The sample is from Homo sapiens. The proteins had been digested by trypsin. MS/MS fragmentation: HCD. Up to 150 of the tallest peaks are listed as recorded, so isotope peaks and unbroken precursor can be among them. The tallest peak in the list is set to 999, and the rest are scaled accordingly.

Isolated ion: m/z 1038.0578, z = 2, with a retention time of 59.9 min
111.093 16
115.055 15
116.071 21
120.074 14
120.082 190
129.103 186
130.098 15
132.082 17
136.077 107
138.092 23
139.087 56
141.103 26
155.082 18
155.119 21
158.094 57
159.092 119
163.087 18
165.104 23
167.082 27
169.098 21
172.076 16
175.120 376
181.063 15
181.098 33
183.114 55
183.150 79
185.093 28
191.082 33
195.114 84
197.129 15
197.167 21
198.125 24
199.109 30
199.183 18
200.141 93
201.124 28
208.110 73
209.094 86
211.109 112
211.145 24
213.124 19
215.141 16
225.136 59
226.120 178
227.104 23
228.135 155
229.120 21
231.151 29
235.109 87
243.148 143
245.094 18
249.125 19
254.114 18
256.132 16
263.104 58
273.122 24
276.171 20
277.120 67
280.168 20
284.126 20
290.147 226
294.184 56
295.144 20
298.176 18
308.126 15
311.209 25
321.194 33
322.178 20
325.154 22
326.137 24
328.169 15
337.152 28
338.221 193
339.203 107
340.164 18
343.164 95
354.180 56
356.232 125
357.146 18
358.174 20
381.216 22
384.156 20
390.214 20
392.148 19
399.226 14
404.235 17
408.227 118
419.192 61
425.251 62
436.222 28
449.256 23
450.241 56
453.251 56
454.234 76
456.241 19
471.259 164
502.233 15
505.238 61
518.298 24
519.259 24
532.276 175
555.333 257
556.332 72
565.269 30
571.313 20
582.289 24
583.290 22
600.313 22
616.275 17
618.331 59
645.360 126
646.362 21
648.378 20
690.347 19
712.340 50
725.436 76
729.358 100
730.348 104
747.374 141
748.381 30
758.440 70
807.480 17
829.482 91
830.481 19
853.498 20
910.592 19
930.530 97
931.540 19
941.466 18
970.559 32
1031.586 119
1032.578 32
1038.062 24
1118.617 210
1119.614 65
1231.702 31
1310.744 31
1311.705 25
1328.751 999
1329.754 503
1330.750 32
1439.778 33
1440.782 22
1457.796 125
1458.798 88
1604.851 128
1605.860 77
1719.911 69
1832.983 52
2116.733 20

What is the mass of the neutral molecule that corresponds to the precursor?
2074.101 Da, obtained as 2 × (m/z − 1.00728).

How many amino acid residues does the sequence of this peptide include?
18 residues.

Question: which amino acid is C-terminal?
Arginine, R.

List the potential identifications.
KNLDFEPLSTTALILEDR
Probability: 99%
Competing matches: none in contention

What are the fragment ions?
| m/z | ion |
|---|---|
| 120.082 | immonium F |
| 158.094 | y1-NH3 |
| 175.120 | y1 |
| 183.114 | internal LS-H2O |
| 183.150 | internal PL-CO |
| 199.109 | internal EP-CO |
| 200.141 | internal NL-CO |
| 201.124 | internal LS |
| 209.094 | internal EP-H2O |
| 211.145 | internal PL |
| 225.136 | b2-H2O |
| 226.120 | b2-NH3 |
| 227.104 | internal EP |
| 228.135 | internal NL |
| 229.120 | internal LD |
| 235.109 | internal DF-CO |
| 243.148 | b2 |
| 249.125 | internal FE-CO |
| 263.104 | internal DF |
| 273.122 | y2-NH3 |
| 277.120 | internal FE |
| 280.168 | internal PLS-H2O |
| 290.147 | y2 |
| 298.176 | internal PLS |
| 338.221 | b3-H2O |
| 339.203 | b3-NH3 |
| 343.164 | internal NLD |
| 356.232 | b3 |
| 392.148 | internal DFE |
| 399.226 | internal PLST |
| 419.192 | y3 |
| 453.251 | b4-H2O |
| 454.234 | b4-NH3 |
| 471.259 | b4 |
| 532.276 | y4 |
| 571.313 | internal PLSTTA |
| 600.313 | b5-H2O |
| 618.331 | b5 |
| 645.360 | y5 |
| 646.362 | y5 13C |
| 729.358 | b6-H2O |
| 730.348 | b6-NH3 |
| 747.374 | b6 |
| 748.381 | b6 13C |
| 758.440 | y6 |
| 829.482 | y7 |
| 830.481 | y7 13C |
| 930.530 | y8 |
| 931.540 | y8 13C |
| 1031.586 | y9 |
| 1038.062 | parent++ |
| 1118.617 | y10 |
| 1119.614 | y10 13C |
| 1231.702 | y11 |
| 1310.744 | y12-H2O |
| 1328.751 | y12 |
| 1329.754 | y12 13C |
| 1330.750 | y12 13C2 |
| 1439.778 | y13-H2O |
| 1440.782 | y13-H2O 13C |
| 1457.796 | y13 |
| 1458.798 | y13 13C |
| 1604.851 | y14 |
| 1605.860 | y14 13C |
| 1719.911 | y15 |
| 1832.983 | y16 |